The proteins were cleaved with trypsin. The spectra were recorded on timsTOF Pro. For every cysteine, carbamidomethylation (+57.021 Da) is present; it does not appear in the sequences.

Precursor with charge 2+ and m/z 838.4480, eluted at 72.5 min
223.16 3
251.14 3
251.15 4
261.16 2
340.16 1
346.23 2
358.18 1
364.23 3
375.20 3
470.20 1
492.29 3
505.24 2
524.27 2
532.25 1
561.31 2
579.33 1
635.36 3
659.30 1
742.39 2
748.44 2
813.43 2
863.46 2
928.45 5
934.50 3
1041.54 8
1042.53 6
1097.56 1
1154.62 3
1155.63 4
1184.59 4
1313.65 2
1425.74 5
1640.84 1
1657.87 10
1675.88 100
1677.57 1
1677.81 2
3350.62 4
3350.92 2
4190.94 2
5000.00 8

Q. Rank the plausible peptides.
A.
1. HLLQSYADLIFNNK (0.99)

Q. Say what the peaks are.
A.
m/z 223.16: a2
m/z 251.15: b2
m/z 261.16: y2
m/z 346.23: b3-H2O
m/z 358.18: y3-NH3
m/z 364.23: b3
m/z 375.20: y3
m/z 492.29: b4
m/z 505.24: y4-NH3
m/z 561.31: b5-H2O
m/z 579.33: b5
m/z 635.36: y5
m/z 742.39: b6
m/z 748.44: y6
m/z 813.43: b7
m/z 863.46: y7
m/z 928.45: b8
m/z 934.50: y8
m/z 1041.54: b9
m/z 1097.56: y9
m/z 1154.62: b10
m/z 1184.59: y10
m/z 1425.74: y12
m/z 1675.88: prec